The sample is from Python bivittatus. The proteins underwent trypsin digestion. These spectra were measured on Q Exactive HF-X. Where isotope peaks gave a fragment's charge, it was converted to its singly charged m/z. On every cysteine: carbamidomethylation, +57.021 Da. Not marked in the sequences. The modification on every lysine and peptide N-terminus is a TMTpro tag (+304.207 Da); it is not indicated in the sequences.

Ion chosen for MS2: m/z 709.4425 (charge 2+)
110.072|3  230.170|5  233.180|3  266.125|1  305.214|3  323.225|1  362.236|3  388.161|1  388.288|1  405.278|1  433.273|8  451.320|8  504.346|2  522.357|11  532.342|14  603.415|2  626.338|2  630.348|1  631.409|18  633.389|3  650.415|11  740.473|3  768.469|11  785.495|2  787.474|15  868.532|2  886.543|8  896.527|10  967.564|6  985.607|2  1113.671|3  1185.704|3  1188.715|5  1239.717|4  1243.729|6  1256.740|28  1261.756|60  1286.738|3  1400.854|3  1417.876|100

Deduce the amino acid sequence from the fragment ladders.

The precursor ion at m/z 709.4425 carries charge 2+, so its neutral mass is 1416.870 Da.

Here is the y series, read from the C-terminus and starting from water plus a proton (19.018):
y1 451.320: +432.302 = K(+304.21)
y2 522.357: +71.037 = A
y3 650.415: +128.058 = Q
y4 787.474: +137.059 = H
y5 886.543: +99.069 = V
y6 985.607: +99.064 = V
Mass difference, last y ion to MH+: 432.27 = perhaps Q, or A + G, after taking off the terminal +304.21 (order unknown)

Reading the b ions from the N-terminus, with a proton (1.007) as the start:
b1 362.236: +361.229 = G with the terminal +304.21
b2 433.273: +71.037 = A
b3 532.342: +99.069 = V
b4 631.409: +99.067 = V
b5 768.469: +137.060 = H
b6 896.527: +128.058 = Q
b7 967.564: +71.037 = A
What is left from the last b ion to MH+ less water: 432.30 = K(+304.21)

The matching sequence is GAVVHQAK, which has a calculated mass of 1416.870 Da.

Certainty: 99%
Fragment ions:
imm H: 110.072
whole tag: 305.214
b1: 362.236
a2: 405.278
b2: 433.273
y1: 451.320
a3: 504.346
y2: 522.357
b3: 532.342
a4: 603.415
b4: 631.409
y3-NH3: 633.389
y3: 650.415
a5: 740.473
b5: 768.469
y4: 787.474
a6: 868.532
y5: 886.543
b6: 896.527
b7: 967.564
y6: 985.607
prec: 1417.876